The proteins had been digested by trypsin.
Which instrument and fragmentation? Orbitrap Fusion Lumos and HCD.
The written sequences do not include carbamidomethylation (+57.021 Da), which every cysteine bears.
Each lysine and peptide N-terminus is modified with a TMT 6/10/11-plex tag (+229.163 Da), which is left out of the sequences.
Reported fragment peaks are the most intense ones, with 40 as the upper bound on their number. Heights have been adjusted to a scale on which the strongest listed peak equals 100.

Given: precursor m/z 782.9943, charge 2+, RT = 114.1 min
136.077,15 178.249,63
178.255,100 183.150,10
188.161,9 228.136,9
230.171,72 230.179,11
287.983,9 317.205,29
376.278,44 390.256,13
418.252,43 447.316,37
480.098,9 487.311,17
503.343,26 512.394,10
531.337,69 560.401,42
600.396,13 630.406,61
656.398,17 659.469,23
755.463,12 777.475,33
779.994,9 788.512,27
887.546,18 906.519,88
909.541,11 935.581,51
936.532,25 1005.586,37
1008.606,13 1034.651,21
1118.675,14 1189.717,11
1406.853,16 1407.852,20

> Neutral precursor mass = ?
Computed: 1563.974 Da. Method: (m/z − 1.00728) × 2.

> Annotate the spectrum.
y1 +K	376.278
y2 +A	447.316
y3 +L	560.401
y4 +V	659.469
y5 +E	788.512
y6 +F	935.581
y7 +V	1034.651
b1 +S	317.205
b2 +T	418.252
b3 +L	531.337
b4 +V	630.406
b5 +F	777.475
b6 +E	906.519
b7 +V	1005.586
b8 +L	1118.675
b9 +A	1189.717
a2	390.256
a3	503.343
whole tag	230.171

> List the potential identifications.
STLVFEVLAK (0.99)

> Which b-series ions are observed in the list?
b1, b2, b3, b4, b5, b6, b7, b8 and b9.

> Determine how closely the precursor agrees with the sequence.
Computed m/z 782.9894, giving +6.3 ppm error.

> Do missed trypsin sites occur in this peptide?
Zero missed sites.